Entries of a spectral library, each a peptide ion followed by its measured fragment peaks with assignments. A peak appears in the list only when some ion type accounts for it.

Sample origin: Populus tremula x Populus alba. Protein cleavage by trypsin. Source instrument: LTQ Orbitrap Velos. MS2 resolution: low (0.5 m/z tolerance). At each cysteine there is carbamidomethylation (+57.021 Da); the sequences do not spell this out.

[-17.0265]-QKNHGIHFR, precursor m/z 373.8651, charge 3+
110.04, 4 immonium H;
175.12, 7 y1;
222.21, 6 b2-H2O;
230.23, 72 y3^2+;
240.13, 10 b2;
246.21, 6 b4^2+;
274.65, 22 b5^2+;
315.29, 46 y5^2+;
322.19, 55 y2;
368.14, 100 prec-H2O^3+;
384.00, 52 y6^2+;
399.93, 63 b7^2+;
440.83, 58 y7^2+;
459.28, 92 y3;
460.28, 17 y3 iso1;
491.25, 14 b4;
548.41, 8 b5;
572.35, 9 y4;
629.49, 13 y5;
661.48, 9 b6;
662.47, 4 b6 iso1
How sure: 0.99

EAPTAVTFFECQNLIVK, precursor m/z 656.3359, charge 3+
246.18, 10 y2;
359.23, 13 y3;
437.85, 7 y7^2+;
452.26, 18 b5-H2O;
453.17, 8 b5-H2O iso1;
470.33, 4 b5;
493.26, 4 y8-H2O^2+;
502.33, 5 y8^2+;
551.35, 29 b6-H2O;
569.34, 18 b6;
570.29, 6 b6 iso1;
576.22, 22 y9^2+;
586.42, 10 y5;
700.07, 100 y11^2+;
714.60, 12 y6;
749.54, 25 y12^2+;
799.56, 12 b8-H2O;
805.17, 33 b14^2+;
817.47, 12 b8;
861.74, 36 b15^2+;
874.73, 9 y7;
884.41, 19 y15^2+;
902.21, 15 b16-H2O^2+;
964.72, 3 b9;
1003.70, 14 y8;
1004.63, 4 y8 iso1;
1253.67, 3 b11
How sure: 0.99

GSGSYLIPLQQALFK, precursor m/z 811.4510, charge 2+
407.34, 1 y3;
434.19, 2 b5-H2O;
529.34, 2 y9^2+;
547.24, 10 b6-H2O;
548.29, 2 b6-H2O iso1;
565.26, 5 b6;
650.45, 7 a7;
660.39, 35 b7-H2O;
661.39, 10 b7-H2O iso1;
678.41, 27 b7;
679.41, 6 b7 iso1;
944.63, 100 y8;
945.66, 41 y8 iso1;
1016.61, 1 b10;
1057.73, 18 y9;
1058.77, 10 y9 iso1;
1170.85, 5 y10;
1171.76, 3 y10 iso1;
1328.91, 2 b13
How sure: 0.99

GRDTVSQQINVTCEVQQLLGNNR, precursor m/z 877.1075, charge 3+
289.14, 11 y2;
403.20, 11 y3;
443.11, 15 y4-NH3;
460.20, 100 y4;
461.27, 21 y4 iso1;
529.30, 8 b5;
556.35, 8 y5-NH3;
573.31, 51 y5;
574.43, 11 y5 iso1;
650.80, 6 b12^2+;
669.41, 5 y6-NH3;
686.42, 21 y6;
687.53, 8 y6 iso1;
716.69, 8 y12^2+;
814.40, 22 y7;
844.66, 14 b15^2+;
908.80, 17 b16^2+;
942.62, 22 y8;
972.78, 14 b17^2+;
985.58, 13 b9;
1029.28, 51 b18^2+;
1085.92, 91 b19^2+;
1114.42, 22 b20^2+;
1171.37, 35 b21^2+;
1198.80, 5 b11;
1228.09, 5 b22^2+;
1299.70, 4 b12;
1330.79, 5 y11;
1431.76, 8 y12;
1432.87, 6 y12 iso1
How sure: 0.99

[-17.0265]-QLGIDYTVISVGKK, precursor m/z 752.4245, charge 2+
332.25, 7 y3;
367.26, 30 a4;
431.33, 7 y4;
498.01, 22 y9^2+;
510.27, 17 b5;
518.45, 48 y5;
519.50, 14 y5 iso1;
555.58, 12 y10^2+;
631.41, 41 y6;
640.45, 46 y12^2+;
730.67, 100 y7;
743.46, 37 prec-H2O^2+;
831.63, 70 y8;
855.53, 47 b8-H2O;
994.75, 70 y9;
995.65, 38 y9 iso1;
1073.67, 6 b10;
1091.79, 9 y10-H2O;
1109.73, 42 y10;
1110.76, 25 y10 iso1
How sure: 0.99

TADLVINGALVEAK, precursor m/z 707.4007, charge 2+
218.17, 3 y2;
288.00, 13 b3;
329.08, 10 y3-H2O;
347.13, 11 y3;
373.21, 4 a4;
383.21, 5 b4-H2O;
446.22, 10 y4;
472.27, 5 a5;
482.20, 22 b5-H2O;
500.29, 21 b5;
501.24, 6 b5 iso1;
559.33, 10 y5;
595.34, 9 b6-H2O;
613.19, 15 b6;
727.58, 3 b7;
801.47, 37 y8;
802.48, 18 y8 iso1;
838.48, 6 b9-NH3;
855.58, 3 b9;
897.55, 7 y9-NH3;
914.54, 100 y9;
915.57, 48 y9 iso1;
968.61, 6 b10;
996.64, 6 y10-NH3;
1013.70, 28 y10;
1014.67, 8 y10 iso1;
1049.63, 5 b11-H2O;
1050.56, 7 b11-NH3;
1067.71, 17 b11;
1068.72, 7 b11 iso1;
1126.76, 4 y11;
1196.78, 8 b12;
1197.79, 4 b12 iso1;
1241.84, 6 y12;
1242.87, 3 y12 iso1
How sure: 0.99